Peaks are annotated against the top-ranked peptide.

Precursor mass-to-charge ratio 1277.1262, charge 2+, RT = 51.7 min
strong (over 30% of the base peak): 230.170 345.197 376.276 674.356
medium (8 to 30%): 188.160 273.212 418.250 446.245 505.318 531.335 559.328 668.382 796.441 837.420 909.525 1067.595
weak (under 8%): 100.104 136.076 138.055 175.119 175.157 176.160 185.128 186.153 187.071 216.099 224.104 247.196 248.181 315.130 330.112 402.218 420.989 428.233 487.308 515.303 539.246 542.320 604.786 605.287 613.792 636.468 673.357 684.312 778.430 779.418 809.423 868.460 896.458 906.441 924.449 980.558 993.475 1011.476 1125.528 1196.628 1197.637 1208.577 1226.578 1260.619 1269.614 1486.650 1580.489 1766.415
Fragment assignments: 376.276 y1, 505.318 y2, 668.382 y3, 796.441 y4, 909.525 y5, 980.558 y6, 1067.595 y7, 1196.628 y8, 345.197 b1, 446.245 b2, 559.328 b3, 674.356 b4, 837.420 b5, 924.449 b6, 1011.476 b7, 1125.528 b8, 1226.578 b9, 1486.650 b11, 487.308 y2-H2O, 778.430 y4-H2O, 779.418 y4-NH3, 428.233 b2-H2O, 906.441 b6-H2O, 993.475 b7-H2O, 418.250 a2, 531.335 a3, 809.423 a5, 896.458 a6, 185.128 int AL, 216.099 int NT, 136.076 immonium Y, 230.170 tag ion
Proposed sequence: [TMT6plex]-DTLDYSSNTMESALQYEK[TMT6plex]
Certainty: 99%
Alternative assignments: -
PTMs: a TMT 6/10/11-plex tag on the N-terminus and a TMT 6/10/11-plex tag on K18 | Chemical formula: C104[13C]8H175N23[15N]2O40S | Monoisotopic mass: 2552.2358 Da | Error: +0.8 ppm | Share of listed intensity explained: 82% | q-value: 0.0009 | Precursor neutral mass: 2552.238 Da

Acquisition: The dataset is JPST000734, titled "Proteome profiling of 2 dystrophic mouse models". Source organism: Mus musculus. The digesting enzyme was trypsin. Acquired on Q Exactive with HCD.